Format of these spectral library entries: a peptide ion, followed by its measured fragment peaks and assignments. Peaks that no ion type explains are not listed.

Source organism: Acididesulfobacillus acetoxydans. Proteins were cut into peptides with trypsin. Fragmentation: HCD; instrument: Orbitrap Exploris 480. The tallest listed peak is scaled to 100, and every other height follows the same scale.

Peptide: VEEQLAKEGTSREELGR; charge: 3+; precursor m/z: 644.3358
175.1201	34	y1
201.1246	38	a2
229.1193	40	b2
502.7636	17	y9++
567.2858	26	y10++
568.2998	58	y15+++
611.3135	64	y16+++
631.3306	36	y11++
638.6603	14	parent-NH3+++
666.8510	91	y12++
723.3925	74	y13++
787.4180	45	y14++
843.4385	25	y15-NH3++
851.9427	100	y15++
916.4625	63	y16++
Confidence: 99%

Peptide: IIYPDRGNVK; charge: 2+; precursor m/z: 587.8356
129.1029	17	y1-H2O
130.0870	8	y1-NH3
136.0765	23	immonium Y
147.1137	15	y1
199.1818	68	a2
227.1767	49	b2
393.2192	20	y7++
474.7511	65	y8++
531.2941	13	y9++
573.3491	6	y5
768.4088	7	y7-NH3
785.4310	85	y7
930.4865	7	y8-H2O
931.4733	9	y8-NH3
948.4951	100	y8
1061.5789	12	y9
Confidence: 99%